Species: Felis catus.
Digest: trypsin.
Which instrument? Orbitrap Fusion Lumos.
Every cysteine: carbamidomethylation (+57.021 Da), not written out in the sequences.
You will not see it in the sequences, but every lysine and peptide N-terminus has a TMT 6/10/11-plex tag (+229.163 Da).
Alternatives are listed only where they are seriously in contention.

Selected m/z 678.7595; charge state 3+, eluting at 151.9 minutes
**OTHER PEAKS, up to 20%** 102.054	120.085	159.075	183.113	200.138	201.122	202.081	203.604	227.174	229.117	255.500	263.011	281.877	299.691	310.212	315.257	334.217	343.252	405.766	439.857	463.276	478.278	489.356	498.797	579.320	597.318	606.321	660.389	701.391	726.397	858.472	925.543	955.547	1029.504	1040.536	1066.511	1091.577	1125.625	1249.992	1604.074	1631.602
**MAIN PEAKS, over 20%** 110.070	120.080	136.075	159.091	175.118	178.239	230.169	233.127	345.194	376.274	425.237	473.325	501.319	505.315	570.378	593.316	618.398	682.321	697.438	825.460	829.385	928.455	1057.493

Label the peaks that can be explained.
376.274 -> y1; 473.325 -> y2; 570.378 -> y3; 501.319 -> b3; 697.438 -> b5; 925.543 -> b7; 1125.625 -> b9; 102.054 -> Imm-E; 230.169 -> intact tag

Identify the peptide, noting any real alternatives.
TAVPVLDAELLIPPK [99%]

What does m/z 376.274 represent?
At m/z 376.274 the ion is y1, which denotes the last residue (K), charge 1+.

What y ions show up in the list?
y1, y2 and y3.